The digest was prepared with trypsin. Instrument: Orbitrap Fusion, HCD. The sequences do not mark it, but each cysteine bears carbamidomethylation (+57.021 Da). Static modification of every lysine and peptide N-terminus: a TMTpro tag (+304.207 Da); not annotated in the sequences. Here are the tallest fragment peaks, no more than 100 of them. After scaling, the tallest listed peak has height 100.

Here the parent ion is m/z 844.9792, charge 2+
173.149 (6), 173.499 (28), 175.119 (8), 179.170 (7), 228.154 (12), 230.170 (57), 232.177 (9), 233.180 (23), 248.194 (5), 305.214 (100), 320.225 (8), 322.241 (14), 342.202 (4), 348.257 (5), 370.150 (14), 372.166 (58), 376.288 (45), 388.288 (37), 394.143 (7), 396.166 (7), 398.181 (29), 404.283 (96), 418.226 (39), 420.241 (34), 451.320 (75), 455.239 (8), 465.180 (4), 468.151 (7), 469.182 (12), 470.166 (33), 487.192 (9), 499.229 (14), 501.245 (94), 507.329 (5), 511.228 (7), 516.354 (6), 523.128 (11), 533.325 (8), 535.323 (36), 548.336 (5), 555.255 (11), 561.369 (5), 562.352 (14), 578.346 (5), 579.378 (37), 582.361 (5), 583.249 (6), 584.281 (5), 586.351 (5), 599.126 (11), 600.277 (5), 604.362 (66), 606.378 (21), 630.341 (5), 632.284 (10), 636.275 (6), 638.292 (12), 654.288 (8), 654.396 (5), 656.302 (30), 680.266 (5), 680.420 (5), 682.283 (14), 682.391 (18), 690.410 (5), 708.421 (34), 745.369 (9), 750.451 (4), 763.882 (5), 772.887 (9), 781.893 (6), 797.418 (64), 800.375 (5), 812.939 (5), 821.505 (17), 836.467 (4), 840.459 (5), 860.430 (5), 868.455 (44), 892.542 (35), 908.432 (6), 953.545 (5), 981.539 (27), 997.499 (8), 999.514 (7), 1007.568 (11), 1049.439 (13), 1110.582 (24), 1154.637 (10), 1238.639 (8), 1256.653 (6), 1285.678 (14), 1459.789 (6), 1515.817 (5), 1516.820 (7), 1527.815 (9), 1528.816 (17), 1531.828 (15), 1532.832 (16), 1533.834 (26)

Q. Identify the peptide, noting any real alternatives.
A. VMFDALEQK
Est. probability: 99%

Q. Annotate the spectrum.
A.
- intact tag, 305.214
- b(1), 404.283
- y(1), 451.320
- b(4), 797.418
- a(1), 376.288
- b(5), 868.455
- y(2), 579.378
- b(2), 535.323
- y(5), 892.542
- y(3), 708.421
- b(6), 981.539
- b(7), 1110.582
- b(3), 682.391
- y(4), 821.505
- y(8), 1285.678
- y(2)-NH3, 562.352
- y(6), 1007.568
- y(7), 1154.637
- b(8), 1238.639
- internal MFD, 394.143
- y(3)-H2O, 690.410
- a(3), 654.396
- a(6), 953.545
- a(2), 507.329
- a(5), 840.459
- y(2)-H2O, 561.369
- internal MFDA, 465.180
- p-NH3++, 836.467

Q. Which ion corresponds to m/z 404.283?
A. At m/z 404.283: b(1), corresponding to the first residue (V), charge 1+.

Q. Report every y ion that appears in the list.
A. y1, y2, y3, y4, y5, y6, y7 and y8.

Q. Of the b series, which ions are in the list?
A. b1, b2, b3, b4, b5, b6, b7 and b8.